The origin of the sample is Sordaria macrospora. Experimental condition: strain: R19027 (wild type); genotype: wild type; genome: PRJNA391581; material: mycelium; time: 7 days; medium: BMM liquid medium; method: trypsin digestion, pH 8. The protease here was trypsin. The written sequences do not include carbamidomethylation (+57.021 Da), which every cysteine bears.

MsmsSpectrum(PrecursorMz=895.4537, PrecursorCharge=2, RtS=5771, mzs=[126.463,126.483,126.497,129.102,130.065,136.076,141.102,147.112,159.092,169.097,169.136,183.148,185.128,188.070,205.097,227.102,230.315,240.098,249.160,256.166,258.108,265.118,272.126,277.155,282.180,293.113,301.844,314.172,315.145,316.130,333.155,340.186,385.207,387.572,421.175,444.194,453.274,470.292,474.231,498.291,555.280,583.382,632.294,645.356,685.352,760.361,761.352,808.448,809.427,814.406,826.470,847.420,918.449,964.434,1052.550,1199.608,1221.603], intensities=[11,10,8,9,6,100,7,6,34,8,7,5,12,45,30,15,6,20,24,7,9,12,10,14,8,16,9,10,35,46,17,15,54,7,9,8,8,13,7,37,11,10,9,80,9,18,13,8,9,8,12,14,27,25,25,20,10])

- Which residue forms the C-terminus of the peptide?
  The residue is tryptophan (W).

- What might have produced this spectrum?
  IAAEILNTPELYEQW (secure, 99%)

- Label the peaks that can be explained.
  136.076 immonium Y, 385.207 b4, 316.130 y2-NH3, 498.291 b5, 315.145 y2-H2O, 159.092 immonium W, 205.097 y1, 964.434 y7, 1052.550 b10, 249.160 int. LY-CO, 240.098 int. EQ-H2O, 333.155 y2, 293.113 int. YE, 340.186 int. PEL, 227.102 int. PE, 277.155 int. LY, 826.470 b8, 265.118 int. YE-CO, 185.128 b2, 272.126 int. AAE, 314.172 int. AEI, 632.294 int. PELYE, 258.108 int. EQ, 809.427 b8-NH3, 444.194 y3-H2O, 808.448 b8-H2O, 256.166 b3